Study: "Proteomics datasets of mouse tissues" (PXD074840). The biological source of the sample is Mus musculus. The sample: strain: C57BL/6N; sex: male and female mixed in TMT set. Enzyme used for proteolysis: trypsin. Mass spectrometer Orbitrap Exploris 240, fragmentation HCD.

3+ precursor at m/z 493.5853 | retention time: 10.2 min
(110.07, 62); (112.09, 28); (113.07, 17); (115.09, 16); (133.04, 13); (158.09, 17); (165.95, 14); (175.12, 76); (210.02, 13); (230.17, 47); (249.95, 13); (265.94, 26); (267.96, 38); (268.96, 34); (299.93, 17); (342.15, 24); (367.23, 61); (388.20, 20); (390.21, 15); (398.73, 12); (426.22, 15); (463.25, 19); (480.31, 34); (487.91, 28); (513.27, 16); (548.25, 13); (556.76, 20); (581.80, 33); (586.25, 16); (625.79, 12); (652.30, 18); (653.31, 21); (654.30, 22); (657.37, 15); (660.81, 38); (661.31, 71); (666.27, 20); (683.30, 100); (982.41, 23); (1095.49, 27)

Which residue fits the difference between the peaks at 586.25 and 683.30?
The step is 97.05; proline (P) has residue mass 97.05 and matches it.

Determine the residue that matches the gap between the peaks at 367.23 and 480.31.
Difference 113.08, in line with leucine or isoleucine (L/I) (residue mass 113.08).

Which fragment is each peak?
175.12 (y1) | 426.22 (y3) | 586.25 (y4) | 683.30 (y5) | 342.15 (y5++) | 556.76 (y8++) | 367.23 (b1) | 480.31 (b2) | 398.73 (b4++) | 158.09 (y1-NH3) | 666.27 (y5-NH3) | 982.41 (y7-NH3) | 1095.49 (y8-NH3) | 548.25 (y8-NH3++) | 390.21 (b4-NH3++) | 487.91 (parent-NH3+++) | 110.07 (H immonium) | 112.09 (R-NH3 immonium) | 133.04 (C(cam) immonium) | 230.17 (cleaved tag)

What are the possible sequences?
(tmt)-HLC(cam)RPC(cam)HNR
Estimated probability: 99%